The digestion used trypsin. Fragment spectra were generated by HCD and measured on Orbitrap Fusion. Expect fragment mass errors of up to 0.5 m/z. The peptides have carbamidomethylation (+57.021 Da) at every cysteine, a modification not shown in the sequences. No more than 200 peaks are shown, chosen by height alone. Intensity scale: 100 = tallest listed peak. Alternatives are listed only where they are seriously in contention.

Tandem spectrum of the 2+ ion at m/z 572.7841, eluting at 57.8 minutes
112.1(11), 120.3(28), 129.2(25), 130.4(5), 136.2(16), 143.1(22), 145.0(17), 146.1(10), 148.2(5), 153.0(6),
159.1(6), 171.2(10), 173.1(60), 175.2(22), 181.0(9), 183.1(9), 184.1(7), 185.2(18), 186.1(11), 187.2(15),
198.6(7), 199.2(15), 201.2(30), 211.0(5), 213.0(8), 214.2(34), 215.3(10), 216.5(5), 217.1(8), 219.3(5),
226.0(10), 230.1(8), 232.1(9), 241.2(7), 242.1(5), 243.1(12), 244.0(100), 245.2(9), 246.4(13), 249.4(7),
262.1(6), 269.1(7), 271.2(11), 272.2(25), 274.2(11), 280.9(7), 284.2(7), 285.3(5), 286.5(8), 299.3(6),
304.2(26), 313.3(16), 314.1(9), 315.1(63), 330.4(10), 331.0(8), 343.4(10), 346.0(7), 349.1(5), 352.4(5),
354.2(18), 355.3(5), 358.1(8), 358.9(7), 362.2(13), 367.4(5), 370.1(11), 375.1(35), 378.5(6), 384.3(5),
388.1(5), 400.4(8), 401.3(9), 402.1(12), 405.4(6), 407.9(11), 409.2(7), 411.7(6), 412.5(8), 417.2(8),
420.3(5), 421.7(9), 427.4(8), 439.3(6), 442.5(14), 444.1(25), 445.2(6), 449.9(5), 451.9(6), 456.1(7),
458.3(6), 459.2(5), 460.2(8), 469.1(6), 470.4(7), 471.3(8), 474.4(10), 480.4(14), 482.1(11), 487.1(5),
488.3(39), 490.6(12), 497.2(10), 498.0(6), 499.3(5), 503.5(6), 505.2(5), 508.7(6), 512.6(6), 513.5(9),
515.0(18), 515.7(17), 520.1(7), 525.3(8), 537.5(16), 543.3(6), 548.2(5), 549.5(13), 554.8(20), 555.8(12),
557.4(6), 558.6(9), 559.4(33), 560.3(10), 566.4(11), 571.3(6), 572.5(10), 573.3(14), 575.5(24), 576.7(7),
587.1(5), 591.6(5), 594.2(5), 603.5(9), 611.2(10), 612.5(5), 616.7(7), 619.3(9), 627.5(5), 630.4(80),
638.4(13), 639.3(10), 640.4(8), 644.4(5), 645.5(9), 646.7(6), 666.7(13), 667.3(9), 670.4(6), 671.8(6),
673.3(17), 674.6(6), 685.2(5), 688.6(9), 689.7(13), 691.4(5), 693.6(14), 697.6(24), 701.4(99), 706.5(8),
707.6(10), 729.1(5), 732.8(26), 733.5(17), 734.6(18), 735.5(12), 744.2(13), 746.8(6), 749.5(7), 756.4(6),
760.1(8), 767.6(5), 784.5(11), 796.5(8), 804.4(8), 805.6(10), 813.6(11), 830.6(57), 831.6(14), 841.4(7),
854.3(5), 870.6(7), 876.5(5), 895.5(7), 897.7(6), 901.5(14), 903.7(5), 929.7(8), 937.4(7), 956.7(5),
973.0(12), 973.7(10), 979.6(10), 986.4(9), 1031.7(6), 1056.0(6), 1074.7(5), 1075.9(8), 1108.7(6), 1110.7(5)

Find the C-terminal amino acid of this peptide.
That is arginine (R).

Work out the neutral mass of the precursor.
In daltons, 1143.554, from (m/z − 1.00728) × 2.

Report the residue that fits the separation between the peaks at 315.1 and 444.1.
The two peaks differ by 129.0; this matches glutamate (E), residue mass 129.0.

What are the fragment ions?
175.2 -> y1, 304.2 -> y2, 375.1 -> y3, 488.3 -> y4, 559.4 -> y5, 630.4 -> y6, 701.4 -> y7, 830.6 -> y8, 901.5 -> y9, 173.1 -> b1, 244.0 -> b2, 315.1 -> b3, 444.1 -> b4, 841.4 -> b9, 471.3 -> y4-NH3, 226.0 -> b2-H2O, 497.2 -> b5-H2O, 145.0 -> a1, 445.2 -> b4 M+1, 560.3 -> y5 M+1, 831.6 -> y8 M+1

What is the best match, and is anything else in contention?
  [Carbamyl]-EAAEAAALAER [0.90]

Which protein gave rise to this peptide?
Uncharacterized protein (KEC54_22240, A0A1P8QPV4), residues 89 to 99.

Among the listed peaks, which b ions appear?
b1, b2, b3, b4 and b9.

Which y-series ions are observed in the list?
y1, y2, y3, y4, y5, y6, y7, y8 and y9.